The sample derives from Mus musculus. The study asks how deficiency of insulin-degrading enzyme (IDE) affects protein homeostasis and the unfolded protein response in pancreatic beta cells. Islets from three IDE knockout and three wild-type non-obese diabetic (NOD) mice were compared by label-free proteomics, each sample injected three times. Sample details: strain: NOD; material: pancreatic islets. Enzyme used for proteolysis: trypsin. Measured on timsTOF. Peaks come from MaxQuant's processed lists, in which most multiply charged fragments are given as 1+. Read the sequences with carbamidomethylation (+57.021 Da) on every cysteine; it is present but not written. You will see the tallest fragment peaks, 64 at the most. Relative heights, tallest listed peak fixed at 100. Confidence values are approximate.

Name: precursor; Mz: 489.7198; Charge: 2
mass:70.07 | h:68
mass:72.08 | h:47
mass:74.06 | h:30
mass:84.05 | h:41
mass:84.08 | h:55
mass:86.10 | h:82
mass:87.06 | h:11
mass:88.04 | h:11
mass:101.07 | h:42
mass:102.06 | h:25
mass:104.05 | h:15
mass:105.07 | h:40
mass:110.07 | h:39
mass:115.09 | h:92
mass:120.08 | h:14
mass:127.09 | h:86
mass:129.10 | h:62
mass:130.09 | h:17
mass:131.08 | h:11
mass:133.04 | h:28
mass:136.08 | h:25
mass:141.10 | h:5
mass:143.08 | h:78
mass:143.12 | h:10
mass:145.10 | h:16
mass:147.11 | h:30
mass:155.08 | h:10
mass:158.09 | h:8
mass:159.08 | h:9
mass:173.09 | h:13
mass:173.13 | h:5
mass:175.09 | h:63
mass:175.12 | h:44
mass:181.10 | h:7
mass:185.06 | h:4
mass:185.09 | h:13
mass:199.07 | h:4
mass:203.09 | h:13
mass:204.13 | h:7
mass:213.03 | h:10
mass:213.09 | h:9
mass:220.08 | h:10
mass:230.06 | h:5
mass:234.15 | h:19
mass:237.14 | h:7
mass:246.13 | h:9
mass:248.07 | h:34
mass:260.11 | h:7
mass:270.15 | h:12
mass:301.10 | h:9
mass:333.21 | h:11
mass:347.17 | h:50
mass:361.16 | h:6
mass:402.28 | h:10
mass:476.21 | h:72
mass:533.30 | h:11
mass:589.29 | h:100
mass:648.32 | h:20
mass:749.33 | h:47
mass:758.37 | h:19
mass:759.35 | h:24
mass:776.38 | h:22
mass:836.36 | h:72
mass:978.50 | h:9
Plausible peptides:
1. AASCLEGDR (firm, 99%)
Mods: only the fixed ones
Molecular formula: C37H63N13O16S
Calculated mass: 977.4236 Da
Precursor mass error: +1.4 ppm
Backbone bonds with an ion: 6 of 8
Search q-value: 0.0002
Measured neutral mass: 977.425 Da
What each peak is:
- y1, 175.12
- y3, 347.17
- y4, 476.21
- y5, 589.29
- y6, 749.33
- y7, 836.36
- b2, 143.08
- y1-NH3, 158.09
- a2, 115.09
- int SCL, 361.16
- immonium E-H2O, 84.05
- immonium L/I, 86.10
- immonium D, 88.04
- immonium E, 102.06
- immonium C(cam), 133.04